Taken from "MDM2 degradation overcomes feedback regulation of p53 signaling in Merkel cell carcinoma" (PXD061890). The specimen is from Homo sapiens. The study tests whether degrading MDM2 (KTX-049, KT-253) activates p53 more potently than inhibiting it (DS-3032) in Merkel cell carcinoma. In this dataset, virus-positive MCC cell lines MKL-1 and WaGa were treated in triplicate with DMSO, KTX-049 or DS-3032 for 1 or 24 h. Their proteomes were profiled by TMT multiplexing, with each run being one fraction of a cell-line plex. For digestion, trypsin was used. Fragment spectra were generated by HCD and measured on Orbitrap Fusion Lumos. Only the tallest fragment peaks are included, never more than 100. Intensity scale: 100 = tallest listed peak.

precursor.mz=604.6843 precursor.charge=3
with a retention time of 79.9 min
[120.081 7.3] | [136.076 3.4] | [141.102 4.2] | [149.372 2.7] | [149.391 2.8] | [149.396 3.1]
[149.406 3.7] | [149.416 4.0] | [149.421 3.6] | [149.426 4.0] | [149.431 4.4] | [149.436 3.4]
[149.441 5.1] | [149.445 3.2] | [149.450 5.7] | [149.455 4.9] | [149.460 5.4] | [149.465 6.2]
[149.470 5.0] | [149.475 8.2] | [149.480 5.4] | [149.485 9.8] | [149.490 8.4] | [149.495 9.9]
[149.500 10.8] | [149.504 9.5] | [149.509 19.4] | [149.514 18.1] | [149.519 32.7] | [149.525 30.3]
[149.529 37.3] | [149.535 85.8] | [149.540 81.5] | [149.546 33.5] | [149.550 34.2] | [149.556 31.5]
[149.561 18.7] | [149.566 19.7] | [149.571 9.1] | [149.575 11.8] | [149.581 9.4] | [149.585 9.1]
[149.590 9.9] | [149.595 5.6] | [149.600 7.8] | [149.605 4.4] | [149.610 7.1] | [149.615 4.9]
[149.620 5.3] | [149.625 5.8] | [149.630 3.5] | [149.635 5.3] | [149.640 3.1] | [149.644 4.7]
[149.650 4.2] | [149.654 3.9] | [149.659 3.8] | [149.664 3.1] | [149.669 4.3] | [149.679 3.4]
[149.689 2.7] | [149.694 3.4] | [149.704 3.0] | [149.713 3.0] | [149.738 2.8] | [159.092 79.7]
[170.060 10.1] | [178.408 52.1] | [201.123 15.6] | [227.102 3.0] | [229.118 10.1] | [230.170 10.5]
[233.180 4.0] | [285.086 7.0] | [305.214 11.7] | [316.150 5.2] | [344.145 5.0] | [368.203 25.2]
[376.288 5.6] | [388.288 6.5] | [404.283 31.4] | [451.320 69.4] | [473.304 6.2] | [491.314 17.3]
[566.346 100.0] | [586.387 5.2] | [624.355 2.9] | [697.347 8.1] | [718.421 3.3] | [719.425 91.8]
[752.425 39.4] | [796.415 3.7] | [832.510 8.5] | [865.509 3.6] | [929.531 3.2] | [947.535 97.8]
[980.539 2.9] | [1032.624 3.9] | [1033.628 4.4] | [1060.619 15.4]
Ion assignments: 451.320 [y1 +K[+304.2071]], 566.346 [y2 +D], 752.425 [y3 +W], 865.509 [y4 +L], 980.539 [y5 +D], 404.283 [b1 +[+304.2071]-V], 491.314 [b2 +S], 719.425 [b4 +LD], 832.510 [b5 +I], 947.535 [b6 +D], 1060.619 [b7 +L], 368.203 [y3-NH3 2+], 473.304 [b2-H2O], 586.387 [b3-H2O], 929.531 [b6-H2O], 376.288 [a1], 1032.624 [a7], 201.123 [int(SL)], 229.118 [int(LD)], 316.150 [int(SLD)], 344.145 [int(DID)], 159.092 [W immonium], 305.214 [intact tag], 1033.628 [a7 13C]
Assignment: [+304.2071]-VSLDIDLWDK[+304.2071] - confident
Elemental formula: C71[13C]14H136N14[15N]4O24; Calculated mass: 1811.0326 Da; Error: -0.8 ppm; Cleavages seen: 8 of 9; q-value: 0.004; Source protein: Retinoic acid receptor alpha (RARA, P10276); Protein positions: 218-227; Protein's organism: Homo sapiens; Precursor neutral mass: 1811.031 Da